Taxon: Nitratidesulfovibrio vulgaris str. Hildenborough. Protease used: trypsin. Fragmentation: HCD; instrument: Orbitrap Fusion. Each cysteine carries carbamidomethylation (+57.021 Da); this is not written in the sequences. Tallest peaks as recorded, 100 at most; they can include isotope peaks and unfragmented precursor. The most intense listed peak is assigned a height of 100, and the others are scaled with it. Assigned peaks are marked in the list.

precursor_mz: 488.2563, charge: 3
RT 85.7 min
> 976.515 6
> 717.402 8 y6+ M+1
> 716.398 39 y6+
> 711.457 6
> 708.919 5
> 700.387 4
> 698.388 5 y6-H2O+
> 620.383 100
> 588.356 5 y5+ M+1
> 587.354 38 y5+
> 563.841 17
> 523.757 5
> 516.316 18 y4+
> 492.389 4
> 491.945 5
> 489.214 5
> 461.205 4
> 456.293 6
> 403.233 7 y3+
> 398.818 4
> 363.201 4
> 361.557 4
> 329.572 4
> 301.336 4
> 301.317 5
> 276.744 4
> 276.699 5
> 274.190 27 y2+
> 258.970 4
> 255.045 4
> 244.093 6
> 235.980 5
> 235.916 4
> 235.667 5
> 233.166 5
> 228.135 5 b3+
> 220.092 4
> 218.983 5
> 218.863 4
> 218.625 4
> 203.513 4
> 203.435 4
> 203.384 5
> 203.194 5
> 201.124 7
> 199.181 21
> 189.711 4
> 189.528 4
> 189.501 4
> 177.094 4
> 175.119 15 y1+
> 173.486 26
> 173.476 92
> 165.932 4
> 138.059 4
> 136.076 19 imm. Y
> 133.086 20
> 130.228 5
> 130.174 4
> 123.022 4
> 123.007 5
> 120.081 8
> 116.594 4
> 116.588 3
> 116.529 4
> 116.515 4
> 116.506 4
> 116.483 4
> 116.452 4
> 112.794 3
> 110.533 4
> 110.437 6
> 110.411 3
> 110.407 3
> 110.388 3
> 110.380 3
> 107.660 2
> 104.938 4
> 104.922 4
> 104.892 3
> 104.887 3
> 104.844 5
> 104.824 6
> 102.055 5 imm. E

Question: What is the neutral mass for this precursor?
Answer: Computed: 1461.747 Da. Method: (m/z − 1.00728) × 3.

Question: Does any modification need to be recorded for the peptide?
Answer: No, there is none to report.

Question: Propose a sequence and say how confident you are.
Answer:
#1 AGVDQYIEALEVR | confident, 99%

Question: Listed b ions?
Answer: b3.

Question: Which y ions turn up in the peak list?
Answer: y1, y2, y3, y4, y5 and y6.

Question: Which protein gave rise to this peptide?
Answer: Periplasmic [NiFe] hydrogenase large subunit (hysA, Q72AS3), residues 157 to 169.

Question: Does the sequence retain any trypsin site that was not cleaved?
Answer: No missed sites.